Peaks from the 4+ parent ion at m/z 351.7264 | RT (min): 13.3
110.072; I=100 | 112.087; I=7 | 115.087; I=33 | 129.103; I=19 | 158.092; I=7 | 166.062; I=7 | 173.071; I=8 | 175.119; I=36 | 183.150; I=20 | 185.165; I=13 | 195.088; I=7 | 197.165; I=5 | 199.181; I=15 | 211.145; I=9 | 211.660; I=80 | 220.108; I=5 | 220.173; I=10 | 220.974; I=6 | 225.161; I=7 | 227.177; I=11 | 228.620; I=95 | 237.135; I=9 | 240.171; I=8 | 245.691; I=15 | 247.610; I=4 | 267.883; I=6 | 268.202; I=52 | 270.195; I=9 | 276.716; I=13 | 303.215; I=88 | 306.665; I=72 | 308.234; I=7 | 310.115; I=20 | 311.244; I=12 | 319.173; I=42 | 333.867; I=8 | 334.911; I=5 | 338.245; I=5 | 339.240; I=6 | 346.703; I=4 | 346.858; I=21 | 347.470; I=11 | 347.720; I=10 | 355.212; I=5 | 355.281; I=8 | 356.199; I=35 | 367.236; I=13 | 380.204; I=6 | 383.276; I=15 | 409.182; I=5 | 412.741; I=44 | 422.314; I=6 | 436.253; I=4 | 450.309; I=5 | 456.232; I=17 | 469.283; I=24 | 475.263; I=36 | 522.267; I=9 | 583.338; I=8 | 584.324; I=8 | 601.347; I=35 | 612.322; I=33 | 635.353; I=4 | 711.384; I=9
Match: KKPILLVHGDKR (0.99)
Formula: C64H114N20O15; Calculated monoisotopic mass: 1402.8773 Da; Explained intensity: 51%; Backbone bonds with an ion: 8 of 11; Protein match: Tyrosyl-DNA phosphodiesterase 1 (TDP1, Q9NUW8); Position in protein: 221-232; Taxon: Homo sapiens; Neutral mass: 1402.876 Da
Assignments: 175.12 (y1); 303.22 (y2); 475.26 (y4); 612.32 (y5); 306.67 (y5^2); 711.38 (y6); 356.20 (y6^2); 412.74 (y7^2); 469.28 (y8^2); 129.10 (b2^2); 158.09 (y1-NH3); 240.17 (b2-NH3); 450.31 (b4-NH3); 347.47 (precursor-NH3^4); 183.15 (PI-CO internal); 195.09 (HG internal); 199.18 (IL-CO internal); 211.15 (PI internal); 227.18 (IL internal); 237.14 (VH internal); 310.12 (HGD internal); 339.24 (KPI internal); 409.18 (VHGD internal); 110.07 (Imm-H); 112.09 (Imm-R-NH3); 347.72 (precursor-NH3^4 13C)

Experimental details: Sampled organism(s): Homo sapiens. Conditions of this sample: treatment: SP1 motif DNA; method: label-free. The protease used was trypsin. Dissociation method: HCD.